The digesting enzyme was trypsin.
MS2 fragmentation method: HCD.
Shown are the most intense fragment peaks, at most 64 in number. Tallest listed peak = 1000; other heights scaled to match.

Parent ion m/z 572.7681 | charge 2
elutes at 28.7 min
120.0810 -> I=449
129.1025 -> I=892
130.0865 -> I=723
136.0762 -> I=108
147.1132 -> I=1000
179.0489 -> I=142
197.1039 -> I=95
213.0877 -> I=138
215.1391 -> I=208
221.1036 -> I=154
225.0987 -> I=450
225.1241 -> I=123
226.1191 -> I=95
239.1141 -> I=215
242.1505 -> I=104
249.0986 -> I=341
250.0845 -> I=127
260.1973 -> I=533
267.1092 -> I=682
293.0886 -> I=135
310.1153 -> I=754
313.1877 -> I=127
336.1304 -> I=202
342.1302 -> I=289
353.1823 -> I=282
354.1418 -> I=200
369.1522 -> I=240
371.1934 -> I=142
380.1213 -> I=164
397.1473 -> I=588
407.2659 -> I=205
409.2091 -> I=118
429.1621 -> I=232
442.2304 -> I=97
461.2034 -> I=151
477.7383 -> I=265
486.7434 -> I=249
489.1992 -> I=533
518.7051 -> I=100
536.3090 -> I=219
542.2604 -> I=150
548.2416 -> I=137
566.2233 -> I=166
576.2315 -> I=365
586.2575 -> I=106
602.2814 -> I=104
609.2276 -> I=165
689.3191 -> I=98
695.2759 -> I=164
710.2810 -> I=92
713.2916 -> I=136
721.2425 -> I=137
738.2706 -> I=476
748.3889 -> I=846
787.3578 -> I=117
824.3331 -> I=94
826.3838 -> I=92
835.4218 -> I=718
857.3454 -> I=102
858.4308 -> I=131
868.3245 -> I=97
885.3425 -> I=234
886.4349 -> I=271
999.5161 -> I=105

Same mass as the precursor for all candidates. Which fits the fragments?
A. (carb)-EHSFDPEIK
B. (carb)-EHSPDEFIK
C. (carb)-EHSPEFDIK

Best fit: B

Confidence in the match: confident
Assignments: imm. F (120.0810), y1-H2O (129.1025), y1-NH3 (130.0865), y1 (147.1132), HS-CO internal (197.1039), PD internal (213.0877), HS internal (225.0987), y2 (260.1973), b2 (310.1153), PDE internal (342.1302), a3 (369.1522), b3 (397.1473), y3 (407.2659), y7-H2O++ (409.2091), SPDE internal (429.1621), y8-H2O++ (477.7383), y8++ (486.7434), PDEF internal (489.1992), y4 (536.3090), PDEFI internal (602.2814), b5 (609.2276), b6 (738.2706), y6 (748.3889), y7 (835.4218), a7 (857.3454), b7 (885.3425)